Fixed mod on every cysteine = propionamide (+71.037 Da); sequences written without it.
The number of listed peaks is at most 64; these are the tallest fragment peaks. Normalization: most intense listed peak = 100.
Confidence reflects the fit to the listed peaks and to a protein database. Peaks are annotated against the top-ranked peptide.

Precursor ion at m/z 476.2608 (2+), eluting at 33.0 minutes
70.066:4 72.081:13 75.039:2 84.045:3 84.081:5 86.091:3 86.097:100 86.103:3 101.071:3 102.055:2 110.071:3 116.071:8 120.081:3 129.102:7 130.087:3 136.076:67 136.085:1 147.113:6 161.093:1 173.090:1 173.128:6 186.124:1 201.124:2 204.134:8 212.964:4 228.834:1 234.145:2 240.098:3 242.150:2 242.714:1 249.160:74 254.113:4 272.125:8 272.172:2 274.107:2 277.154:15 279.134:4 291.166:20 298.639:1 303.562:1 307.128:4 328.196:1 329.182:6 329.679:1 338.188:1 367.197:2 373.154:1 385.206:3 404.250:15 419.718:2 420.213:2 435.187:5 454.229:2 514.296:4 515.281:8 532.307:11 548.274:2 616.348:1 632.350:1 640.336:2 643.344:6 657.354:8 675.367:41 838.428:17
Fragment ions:
* 147.113 = y1
* 204.134 = y2
* 291.166 = y3
* 404.250 = y4
* 532.307 = y5
* 675.367 = y6
* 338.188 = y6^2
* 838.428 = y7
* 419.718 = y7^2
* 277.154 = b2
* 420.213 = b3
* 548.274 = b4
* 129.102 = y1-H2O
* 130.087 = y1-NH3
* 186.124 = y2-H2O
* 514.296 = y5-H2O
* 515.281 = y5-NH3
* 657.354 = y6-H2O
* 329.182 = y6-H2O^2
* 643.344 = b5-H2O
* 249.160 = a2
* 173.128 = int LS-CO
* 201.124 = int LS
* 242.150 = int QL
* 254.113 = int E[Methyl]Q-H2O
* 272.125 = int E[Methyl]Q
* 279.134 = int YE[Methyl]-CO
* 307.128 = int YE[Methyl]
* 367.197 = int E[Methyl]QL-H2O
* 385.206 = int E[Methyl]QL
* 435.187 = int YE[Methyl]Q
* 84.045 = imm. Q-NH3
* 84.081 = imm. K-NH3
* 86.097 = imm. L/I
* 101.071 = imm. Q
* 136.076 = imm. Y
Assignment: LYE[Methyl]QLSGK
Confidence: 0.90
Molecular formula: C43H70N10O14
Intensity explained: 87%
Bonds covered: 7 of 7
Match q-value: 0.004
Neutral mass: 950.507 Da

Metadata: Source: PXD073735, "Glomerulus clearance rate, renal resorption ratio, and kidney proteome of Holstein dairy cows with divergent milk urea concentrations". Organism(s): Bos taurus. The sample was digested using trypsin. Acquisition was done on Q Exactive HF.